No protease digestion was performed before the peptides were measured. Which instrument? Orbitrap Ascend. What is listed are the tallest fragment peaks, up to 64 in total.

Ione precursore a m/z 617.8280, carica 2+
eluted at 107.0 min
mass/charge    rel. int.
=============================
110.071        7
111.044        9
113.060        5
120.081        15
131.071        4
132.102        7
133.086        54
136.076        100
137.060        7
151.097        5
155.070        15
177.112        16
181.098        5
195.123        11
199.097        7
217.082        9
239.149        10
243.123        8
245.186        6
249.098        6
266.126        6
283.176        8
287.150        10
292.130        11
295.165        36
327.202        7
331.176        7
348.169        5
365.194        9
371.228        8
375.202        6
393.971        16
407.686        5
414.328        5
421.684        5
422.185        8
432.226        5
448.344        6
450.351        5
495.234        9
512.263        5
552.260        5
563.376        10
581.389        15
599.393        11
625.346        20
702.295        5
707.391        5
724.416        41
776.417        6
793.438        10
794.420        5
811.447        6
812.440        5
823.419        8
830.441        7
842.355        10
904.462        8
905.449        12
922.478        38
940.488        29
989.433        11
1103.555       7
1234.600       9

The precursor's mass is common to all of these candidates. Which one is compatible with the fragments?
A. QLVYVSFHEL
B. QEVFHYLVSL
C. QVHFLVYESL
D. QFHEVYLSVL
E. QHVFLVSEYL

E fits best.

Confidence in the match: firm
Annotated peaks:
y1	132.102
y2	295.165
b2	266.126
b3	365.194
b4	512.263
b5	625.346
b6	724.416
b7	811.447
b8	940.488
b9	1103.555
b2-NH3	249.098
b3-NH3	348.169
b4-NH3	495.234
b6-NH3	707.391
b7-H2O	793.438
b7-NH3	794.420
b8-H2O	922.478
internal SE	217.082
H immonium	110.071
F immonium	120.081
Y immonium	136.076